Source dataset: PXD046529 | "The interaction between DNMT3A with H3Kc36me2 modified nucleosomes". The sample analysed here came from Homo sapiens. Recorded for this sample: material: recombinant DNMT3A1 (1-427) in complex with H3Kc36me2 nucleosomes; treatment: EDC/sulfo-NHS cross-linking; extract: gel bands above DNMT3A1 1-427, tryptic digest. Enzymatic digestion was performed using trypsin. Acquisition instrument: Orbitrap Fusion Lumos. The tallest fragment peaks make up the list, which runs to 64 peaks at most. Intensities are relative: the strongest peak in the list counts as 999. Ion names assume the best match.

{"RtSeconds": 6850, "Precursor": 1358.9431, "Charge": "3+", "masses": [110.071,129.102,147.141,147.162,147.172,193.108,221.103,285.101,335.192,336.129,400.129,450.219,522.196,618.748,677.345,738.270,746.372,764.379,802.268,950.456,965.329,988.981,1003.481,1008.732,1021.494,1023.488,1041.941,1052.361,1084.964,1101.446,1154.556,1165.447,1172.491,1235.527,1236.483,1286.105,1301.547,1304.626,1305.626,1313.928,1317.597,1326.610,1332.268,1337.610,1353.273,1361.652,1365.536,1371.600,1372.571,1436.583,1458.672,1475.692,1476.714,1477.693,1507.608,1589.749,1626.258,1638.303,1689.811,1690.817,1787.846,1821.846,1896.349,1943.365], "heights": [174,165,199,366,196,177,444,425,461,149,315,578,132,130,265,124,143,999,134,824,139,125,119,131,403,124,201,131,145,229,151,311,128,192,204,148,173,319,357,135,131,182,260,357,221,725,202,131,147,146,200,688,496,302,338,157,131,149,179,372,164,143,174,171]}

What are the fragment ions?
110.071 (immonium H), 129.102 (y1-H2O), 221.103 (b2-CH4SO), 285.101 (b2), 335.192 (y3), 336.129 (b3-CH4SO), 400.129 (b3), 450.219 (y4), 522.196 (b5-CH4SO), 618.748 (b11++), 677.345 (y6), 738.270 (b7-CH4SO), 746.372 (y7-H2O), 764.379 (y7), 802.268 (b7), 950.456 (y8), 965.329 (b8), 1003.481 (y9-H2O), 1021.494 (y9), 1041.941 (b19++), 1052.361 (b9), 1101.446 (b10-CH4SO), 1165.447 (b10), 1172.491 (b11-CH4SO), 1236.483 (b11), 1304.626 (y11), 1305.626 (y11 iso1), 1337.610 (parent-CH4SO+++), 1353.273 (parent-NH3+++), 1361.652 (y12), 1365.536 (b12), 1372.571 (b13-CH4SO), 1458.672 (y13-NH3), 1475.692 (y13), 1507.608 (b14), 1689.811 (y15)

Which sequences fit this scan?
HM[Oxidation]N[Deamidated]ADTDYSIAEAAFNKGETAMTINGPWAWSNIDTSK
Estimated confidence: fairly high, 95%

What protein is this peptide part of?
Maltose/maltodextrin-binding periplasmic protein (malE, P0AEX9, Escherichia coli), residues 229 to 265.

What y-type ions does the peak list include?
y3, y4, y6, y7, y8, y9, y11, y12, y13 and y15.